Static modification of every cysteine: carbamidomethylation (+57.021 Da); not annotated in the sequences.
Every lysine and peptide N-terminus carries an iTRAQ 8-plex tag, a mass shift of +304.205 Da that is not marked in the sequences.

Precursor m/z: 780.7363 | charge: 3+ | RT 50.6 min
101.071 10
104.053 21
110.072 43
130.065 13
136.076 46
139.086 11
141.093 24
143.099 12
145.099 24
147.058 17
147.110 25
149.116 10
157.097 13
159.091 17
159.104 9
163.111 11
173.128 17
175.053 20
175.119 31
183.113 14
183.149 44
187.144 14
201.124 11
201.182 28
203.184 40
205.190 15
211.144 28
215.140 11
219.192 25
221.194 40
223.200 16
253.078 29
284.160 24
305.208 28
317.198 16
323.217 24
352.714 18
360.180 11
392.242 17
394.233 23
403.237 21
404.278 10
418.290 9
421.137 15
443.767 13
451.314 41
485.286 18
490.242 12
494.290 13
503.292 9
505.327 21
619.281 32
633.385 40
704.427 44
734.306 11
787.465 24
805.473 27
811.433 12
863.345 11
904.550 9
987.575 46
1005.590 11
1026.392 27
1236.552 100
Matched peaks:
101.071 → imm. Q
136.076 → imm. Y
159.091 → imm. W
175.119 → y1
392.242 → b1
490.242 → y3
505.327 → b2
619.281 → y4
633.385 → b3
704.427 → b4
734.306 → y5
787.465 → b5-H2O
805.473 → b5
863.345 → y6
904.550 → b6
987.575 → b7-H2O
1005.590 → b7
1236.552 → y9
Leading candidate: SLQATVTVPLYEDEWER
Confidence: 99%
Modifications: only the fixed ones
Theoretical neutral mass: 2339.1952 Da
Cleavages seen: 13 of 16
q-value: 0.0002
Protein: Putative basement membrane-specific heparan sulfate proteoglycan core protein isoform X11 (C7M84_005268, A0A3R7SUV3)
Species: Penaeus vannamei
Order not fixed by the main ion series: P9-Y11, W15-E16

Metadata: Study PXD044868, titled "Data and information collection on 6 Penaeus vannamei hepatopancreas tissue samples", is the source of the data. Taxon: Penaeus vannamei. Digestion enzyme: trypsin. These spectra were measured on Q Exactive HF.